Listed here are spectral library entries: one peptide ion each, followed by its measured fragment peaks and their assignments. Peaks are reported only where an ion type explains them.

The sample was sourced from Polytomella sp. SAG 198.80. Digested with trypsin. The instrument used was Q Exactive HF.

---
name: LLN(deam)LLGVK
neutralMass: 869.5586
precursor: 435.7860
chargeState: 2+
mz: [129.102,147.112,199.180,201.123,229.117,303.202,342.202,399.223,416.285,529.369,627.371,644.395,757.474]
height: [3,3,16,3,2,8,2,6,10,10,5,100,24]
assignment: ["y1-H2O","y1","a2","LN(deam)-CO internal","LN(deam) internal","y3","b3","N(deam)LLG internal","y4","y5","y6-NH3","y6","y7"]
Chance of being right: 99%

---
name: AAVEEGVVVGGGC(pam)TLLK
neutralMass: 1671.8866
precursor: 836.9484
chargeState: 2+
mz: [229.117,242.148,371.192,474.329,500.231,529.259,539.239,557.257,638.304,648.369,656.320,705.385,762.412,819.435,918.498,1017.569,1116.635,1173.666]
height: [4,4,3,4,5,4,3,12,4,6,9,15,16,100,97,99,10,55]
assignment: ["VE internal","b3","b4","y4","b5","a6","b6-H2O","b6","b7-H2O","y5","b7","y6","y7","y8","y9","y10","y11","y12"]
Chance of being right: 90%

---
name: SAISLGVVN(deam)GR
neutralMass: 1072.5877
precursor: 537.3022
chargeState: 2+
mz: [175.119,232.141,258.146,602.327,715.410,802.442,915.530]
height: [11,13,6,68,31,100,12]
assignment: ["y1","y2","SLG internal","y6","y7","y8","y9"]
Chance of being right: 95%